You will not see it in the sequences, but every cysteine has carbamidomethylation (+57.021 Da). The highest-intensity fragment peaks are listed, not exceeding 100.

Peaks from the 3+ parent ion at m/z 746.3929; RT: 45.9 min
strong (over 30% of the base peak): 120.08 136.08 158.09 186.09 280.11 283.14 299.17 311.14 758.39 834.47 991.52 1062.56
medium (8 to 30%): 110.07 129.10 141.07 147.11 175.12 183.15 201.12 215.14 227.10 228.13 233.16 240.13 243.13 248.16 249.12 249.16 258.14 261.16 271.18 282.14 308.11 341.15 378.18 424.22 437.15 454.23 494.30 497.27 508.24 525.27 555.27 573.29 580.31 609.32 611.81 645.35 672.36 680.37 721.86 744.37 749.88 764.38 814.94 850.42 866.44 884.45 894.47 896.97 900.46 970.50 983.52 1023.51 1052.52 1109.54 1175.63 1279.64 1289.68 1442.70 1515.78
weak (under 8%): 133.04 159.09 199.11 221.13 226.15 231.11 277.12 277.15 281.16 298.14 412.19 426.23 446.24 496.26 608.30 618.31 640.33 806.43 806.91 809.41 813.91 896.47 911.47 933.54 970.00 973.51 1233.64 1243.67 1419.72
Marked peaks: 147.11: y1 +K | 248.16: y2 +T | 580.31: y5 +NFA | 894.47: y8 +AKD | 991.52: y9 +P | 496.26: y9 2+ | 1062.56: y10 +A | 1175.63: y11 +L | 1289.68: y12 +N | 645.35: y12 2+ | 1515.78: y14 +PE | 758.39: y14 2+ | 814.94: y15 2+ +L | 896.47: y16 2+ +Y | 970.00: y17 2+ +F | 186.09: b2 +NA | 299.17: b3 +L | 446.24: b4 +F | 129.10: y1-H2O | 973.51: y9-H2O | 749.88: y14-NH3 2+ | 806.43: y15-NH3 2+ | 281.16: b3-H2O | 282.14: b3-NH3 | 158.09: a2 | 271.18: a3 | 199.11: internal PE-CO | 227.10: internal PE | 228.13: internal NL | 233.16: internal LF-CO | 240.13: internal APA | 249.16: internal YL-CO | 261.16: internal LF | 277.15: internal YL | 283.14: internal FY-CO | 311.14: internal FY | 341.15: internal PEN | 424.22: internal LFY | 454.23: internal LPEN | 525.27: internal PENLA | 120.08: Imm-F | 136.08: Imm-Y | 896.97: y16 2+ 13C | 970.50: y17 2+ 13C
Peptide call: NALFYLPENLAPAKDNFATK
Est. probability: 99%
Modifications: none; Molecular formula: C104H157N25O30; Calculated mass: 2236.1528 Da; Bond coverage: 13 of 19; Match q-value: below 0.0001; Precursor neutral mass: 2236.157 Da; Residues whose order the peaks leave open: N1-A2, P7-E8, A13-D15, N16-A18

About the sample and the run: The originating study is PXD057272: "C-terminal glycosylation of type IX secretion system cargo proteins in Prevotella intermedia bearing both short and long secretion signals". Sample: Prevotella intermedia ATCC 25611 = DSM 20706. The sample was digested using trypsin. Which instrument? Orbitrap Fusion Lumos.